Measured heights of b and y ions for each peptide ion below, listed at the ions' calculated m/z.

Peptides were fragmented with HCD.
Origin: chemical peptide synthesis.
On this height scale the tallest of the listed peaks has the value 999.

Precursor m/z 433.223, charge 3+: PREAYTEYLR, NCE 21
175.119;134 [y1],
192.106;9 [b3++],
226.137;87 [y3++],
227.624;66 [b4++],
254.161;35 [b2],
288.203;210 [y2],
290.658;18 [y4++],
309.156;202 [b5++],
341.182;230 [y5++],
359.680;252 [b6++],
383.204;37 [b3],
422.714;21 [y6++],
424.201;202 [b7++],
451.266;999 [y3],
454.241;427 [b4],
505.733;23 [b8++],
580.309;855 [y4],
600.804;22 [y9++],
617.304;737 [b5],
681.357;538 [y5],
718.352;172 [b6],
844.420;23 [y6],
847.394;137 [b7]

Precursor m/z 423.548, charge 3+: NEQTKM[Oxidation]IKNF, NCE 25
166.086;565 [y1],
244.093;317 [b2],
261.158;22 [y4++],
280.129;438 [y2],
301.151;18 [b5++],
334.675;179 [y5++],
372.151;69 [b3],
398.723;194 [y6++],
408.224;488 [y3],
449.247;999 [y7++],
473.199;44 [b4],
495.258;160 [b8++],
513.276;821 [y8++],
521.308;281 [y4],
552.279;231 [b9++],
577.797;882 [y9++],
601.294;64 [b5],
668.344;298 [y5],
748.329;38 [b6],
796.439;37 [y6],
861.413;44 [b7],
897.486;54 [y7]

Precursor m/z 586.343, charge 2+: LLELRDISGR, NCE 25
175.119;115 [y1],
227.175;140 [b2],
232.140;40 [y2],
319.172;26 [y3],
356.218;51 [b3],
408.738;999 [y7++],
432.257;794 [y4],
473.259;26 [y8++],
529.801;31 [y9++],
547.283;91 [y5],
625.403;77 [b5],
740.430;701 [b6],
853.514;48 [b7],
940.546;25 [b8],
997.568;82 [b9]

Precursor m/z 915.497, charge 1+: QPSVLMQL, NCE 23
260.160;209 [y2],
391.201;462 [y3],
412.219;219 [b4],
504.285;183 [y4],
525.303;547 [b5],
656.344;907 [b6],
784.402;999 [b7]

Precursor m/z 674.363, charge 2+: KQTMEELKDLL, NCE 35
132.102;183 [y1],
245.186;296 [y2],
257.161;389 [b2],
358.208;186 [b3],
488.308;479 [y4],
489.249;94 [b4],
552.274;999 [b9++],
601.392;158 [y5],
608.816;233 [b10++],
618.292;151 [b5],
747.334;345 [b6],
860.418;585 [b7],
988.513;135 [b8],
990.518;54 [y8],
1091.565;126 [y9],
1103.540;174 [b9]

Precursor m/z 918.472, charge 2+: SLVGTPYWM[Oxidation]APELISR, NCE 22
175.119;24 [y1],
201.123;133 [b2],
262.151;182 [y2],
300.192;65 [b3],
357.213;50 [b4],
375.235;55 [y3],
458.261;315 [b5],
488.319;31 [y4],
559.787;30 [y9++],
689.845;999 [y11++],
714.414;225 [y6],
718.377;28 [b7],
740.369;118 [y12++],
768.879;208 [y13++],
785.452;160 [y7],
818.414;257 [y14++],
904.456;34 [b8],
932.487;136 [y8],
1051.492;35 [b9],
1118.566;125 [y9],
1122.529;47 [b10],
1281.630;55 [y10],
1378.682;977 [y11],
1461.708;25 [b13],
1479.730;41 [y12],
1536.752;123 [y13],
1574.792;29 [b14]

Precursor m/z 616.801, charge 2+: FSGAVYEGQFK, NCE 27
147.113;110 [y1],
235.108;356 [b2],
292.129;195 [b3],
294.181;76 [y2],
363.166;369 [b4],
422.240;20 [y3],
435.721;48 [y7++],
462.235;157 [b5],
471.240;14 [y8++],
479.261;225 [y4],
543.267;33 [y10++],
608.304;343 [y5],
625.298;24 [b6],
754.341;30 [b7],
771.367;999 [y6],
870.436;542 [y7],
941.473;119 [y8],
998.494;648 [y9],
1085.526;303 [y10]

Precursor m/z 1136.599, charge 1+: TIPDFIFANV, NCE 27
215.139;21 [b2],
232.129;48 [y2],
303.166;32 [y3],
312.192;12 [b3],
450.235;123 [y4],
563.319;71 [y5],
574.287;197 [b5],
687.371;227 [b6],
710.387;28 [y6],
834.440;75 [b7],
922.467;999 [y8],
1019.520;55 [b9]

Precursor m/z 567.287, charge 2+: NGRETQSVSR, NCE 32
172.072;142 [b2],
175.119;999 [y1],
262.151;247 [y2],
328.173;297 [b3],
361.219;91 [y3],
387.180;163 [b7++],
448.251;327 [y4],
457.215;144 [b4],
481.754;180 [y8++],
510.265;205 [y9++],
576.310;301 [y5],
677.358;521 [y6],
686.322;282 [b6],
773.354;344 [b7],
806.400;806 [y7],
872.422;491 [b8],
959.454;450 [b9]